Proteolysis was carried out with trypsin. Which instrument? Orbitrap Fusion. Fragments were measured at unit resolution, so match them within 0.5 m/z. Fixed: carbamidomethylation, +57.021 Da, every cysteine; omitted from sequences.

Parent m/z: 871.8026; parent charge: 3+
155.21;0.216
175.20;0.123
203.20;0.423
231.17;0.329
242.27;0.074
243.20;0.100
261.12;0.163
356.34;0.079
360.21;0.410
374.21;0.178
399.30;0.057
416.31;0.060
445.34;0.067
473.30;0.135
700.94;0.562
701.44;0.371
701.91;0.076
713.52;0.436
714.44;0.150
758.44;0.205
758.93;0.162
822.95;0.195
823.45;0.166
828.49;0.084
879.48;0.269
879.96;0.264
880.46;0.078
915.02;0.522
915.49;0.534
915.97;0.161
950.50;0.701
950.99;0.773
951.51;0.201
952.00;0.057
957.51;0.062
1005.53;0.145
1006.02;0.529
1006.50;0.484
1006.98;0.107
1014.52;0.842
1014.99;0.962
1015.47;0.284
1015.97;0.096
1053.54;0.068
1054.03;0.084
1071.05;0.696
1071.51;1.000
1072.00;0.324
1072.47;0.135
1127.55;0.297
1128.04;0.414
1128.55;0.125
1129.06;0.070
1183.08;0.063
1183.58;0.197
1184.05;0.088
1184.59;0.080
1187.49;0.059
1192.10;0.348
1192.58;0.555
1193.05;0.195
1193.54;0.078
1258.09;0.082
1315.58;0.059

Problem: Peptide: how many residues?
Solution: 23 residues long.

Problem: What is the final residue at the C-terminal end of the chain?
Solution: R, that is, arginine.

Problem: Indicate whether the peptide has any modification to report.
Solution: No reportable modification.

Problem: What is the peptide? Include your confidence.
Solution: VMELLQAAIEDTVSREDLAILQR (prob. 99%)

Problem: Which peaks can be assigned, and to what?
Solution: 175.20 -> y1 | 203.20 -> a2 | 231.17 -> b2 | 360.21 -> b3 | 399.30 -> y3-NH3 | 416.31 -> y3 | 445.34 -> a4 | 473.30 -> b4 | 700.94 -> y12++ | 713.52 -> y6 | 758.44 -> y13++ | 822.95 -> y14++ | 828.49 -> y7 | 879.48 -> y15++ | 915.02 -> y16++ | 950.50 -> y17++ | 957.51 -> y8 | 1005.53 -> y18-H2O++ | 1014.99 -> y18++ | 1071.51 -> y19++ | 1128.04 -> y20++ | 1183.08 -> y21-H2O++ | 1192.58 -> y21++ | 1258.09 -> y22++

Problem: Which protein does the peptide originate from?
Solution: Carbohydrate-selective porin OprB (Tery_1234, Q116J0), residues 173 to 195.

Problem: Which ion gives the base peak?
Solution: The peak at m/z 1071.51 is the ion y19++, which here means the last 19 residues (LQAAIEDTVSREDLAILQR), charge 2+.